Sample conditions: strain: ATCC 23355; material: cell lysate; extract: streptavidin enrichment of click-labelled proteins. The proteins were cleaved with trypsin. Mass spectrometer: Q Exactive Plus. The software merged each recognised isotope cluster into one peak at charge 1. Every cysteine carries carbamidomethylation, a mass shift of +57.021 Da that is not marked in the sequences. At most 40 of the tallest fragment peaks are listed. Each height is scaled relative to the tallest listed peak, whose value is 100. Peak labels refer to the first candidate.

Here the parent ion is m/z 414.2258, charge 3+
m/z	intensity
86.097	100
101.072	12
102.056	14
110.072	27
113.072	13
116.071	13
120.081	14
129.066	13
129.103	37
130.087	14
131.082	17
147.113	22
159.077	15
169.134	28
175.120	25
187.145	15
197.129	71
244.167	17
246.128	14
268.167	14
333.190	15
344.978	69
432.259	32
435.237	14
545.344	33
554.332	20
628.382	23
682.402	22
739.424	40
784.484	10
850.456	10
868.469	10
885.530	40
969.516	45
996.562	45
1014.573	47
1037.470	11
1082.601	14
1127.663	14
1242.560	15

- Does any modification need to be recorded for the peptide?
  No, there is none to report.

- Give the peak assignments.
  86.097 = L/I immonium | 102.056 = E immonium | 110.072 = H immonium | 131.082 = a2 | 159.077 = b2 | 175.120 = y1 | 244.167 = a3 | 333.190 = y3 | 432.259 = y4 | 545.344 = y5 | 682.402 = y6 | 739.424 = y7 | 850.456 = y8-18 | 868.469 = y8 | 969.516 = y9 | 1082.601 = y10

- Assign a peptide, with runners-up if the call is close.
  {"GTLTEGHLVSAR": "very strong"}